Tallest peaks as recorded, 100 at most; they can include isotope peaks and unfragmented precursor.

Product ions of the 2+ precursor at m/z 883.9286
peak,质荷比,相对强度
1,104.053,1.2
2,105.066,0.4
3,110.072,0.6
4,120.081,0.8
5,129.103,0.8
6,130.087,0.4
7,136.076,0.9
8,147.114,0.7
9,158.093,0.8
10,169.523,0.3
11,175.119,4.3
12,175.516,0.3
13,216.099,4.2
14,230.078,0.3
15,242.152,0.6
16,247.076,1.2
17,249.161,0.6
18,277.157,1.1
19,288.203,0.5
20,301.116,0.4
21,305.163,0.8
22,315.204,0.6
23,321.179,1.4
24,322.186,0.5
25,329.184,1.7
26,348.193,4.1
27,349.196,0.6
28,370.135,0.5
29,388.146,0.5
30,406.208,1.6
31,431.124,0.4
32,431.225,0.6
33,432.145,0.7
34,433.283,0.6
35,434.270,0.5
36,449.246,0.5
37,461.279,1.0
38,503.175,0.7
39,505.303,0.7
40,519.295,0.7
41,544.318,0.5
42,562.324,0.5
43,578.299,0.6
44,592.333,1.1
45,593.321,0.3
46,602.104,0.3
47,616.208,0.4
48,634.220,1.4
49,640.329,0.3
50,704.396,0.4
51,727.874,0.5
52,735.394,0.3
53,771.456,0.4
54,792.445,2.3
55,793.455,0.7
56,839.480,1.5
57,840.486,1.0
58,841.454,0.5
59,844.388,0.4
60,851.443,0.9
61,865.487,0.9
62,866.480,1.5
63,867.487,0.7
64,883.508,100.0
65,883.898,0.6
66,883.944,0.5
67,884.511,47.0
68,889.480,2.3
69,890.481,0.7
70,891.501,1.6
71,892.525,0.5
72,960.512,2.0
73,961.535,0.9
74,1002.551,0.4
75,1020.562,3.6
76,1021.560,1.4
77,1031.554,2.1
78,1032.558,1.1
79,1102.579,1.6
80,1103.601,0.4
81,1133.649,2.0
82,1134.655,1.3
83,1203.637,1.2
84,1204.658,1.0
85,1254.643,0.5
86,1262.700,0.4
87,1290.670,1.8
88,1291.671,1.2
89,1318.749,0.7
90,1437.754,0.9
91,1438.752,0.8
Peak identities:
147.114,y1 +K
321.179,y3 +SS
505.303,y5 +AI
592.333,y6 +S
792.445,y8 +SL
1020.562,y10 +EV
1133.649,y11 +I
247.076,b2 +MD
634.220,b7
129.103,y1-18
130.087,y1-17
1002.551,y10-18
431.124,b4-18
616.208,b7-18
230.078,int DGG
242.152,int GAI
301.116,int DGGA
104.053,immonium M
322.186,y3 13C
1021.560,y10 13C
1134.655,y11 13C
Candidates:
1. MDSDGGAIEVSLSAISSK: 99%
Mass error: +1.3 ppm; Share of listed intensity explained: 10%; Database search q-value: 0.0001

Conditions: organism=Saccharomyces cerevisiae. Recorded for this sample: material: mitochondria; genotype: fmp40 deletion; method: Orbitrap Exploris 480, DDA positive mode. Protein cleavage by trypsin. The spectra were recorded with HCD fragmentation.